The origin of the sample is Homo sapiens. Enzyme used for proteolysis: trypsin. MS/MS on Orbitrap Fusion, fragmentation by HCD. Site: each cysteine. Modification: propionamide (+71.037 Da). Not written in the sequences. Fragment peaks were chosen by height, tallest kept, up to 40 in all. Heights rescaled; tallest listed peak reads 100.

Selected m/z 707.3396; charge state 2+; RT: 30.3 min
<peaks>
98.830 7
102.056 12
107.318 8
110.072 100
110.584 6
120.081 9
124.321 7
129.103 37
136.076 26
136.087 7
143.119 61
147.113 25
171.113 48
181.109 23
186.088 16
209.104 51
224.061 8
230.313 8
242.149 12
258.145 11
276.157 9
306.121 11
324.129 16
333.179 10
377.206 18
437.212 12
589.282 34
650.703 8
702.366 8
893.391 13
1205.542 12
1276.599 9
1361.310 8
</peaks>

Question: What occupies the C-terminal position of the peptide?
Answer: Lysine [K].

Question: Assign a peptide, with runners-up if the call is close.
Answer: HADICTLPDTEK (high)

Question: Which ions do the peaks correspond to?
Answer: 102.06 Imm-E; 110.07 Imm-H; 129.10 y1-H2O; 147.11 y1; 181.11 a2; 209.10 b2; 258.15 y2-H2O; 276.16 y2; 306.12 b3-H2O; 324.13 b3; 377.21 y3; 437.21 b4; 589.28 y5; 702.37 y6; 1276.60 y11

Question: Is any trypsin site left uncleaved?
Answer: No site was missed.

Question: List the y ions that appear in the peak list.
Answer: y1, y2, y3, y5, y6 and y11.

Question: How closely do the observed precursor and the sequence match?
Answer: The calculated m/z comes out at 707.3376, for an error of +2.9 ppm.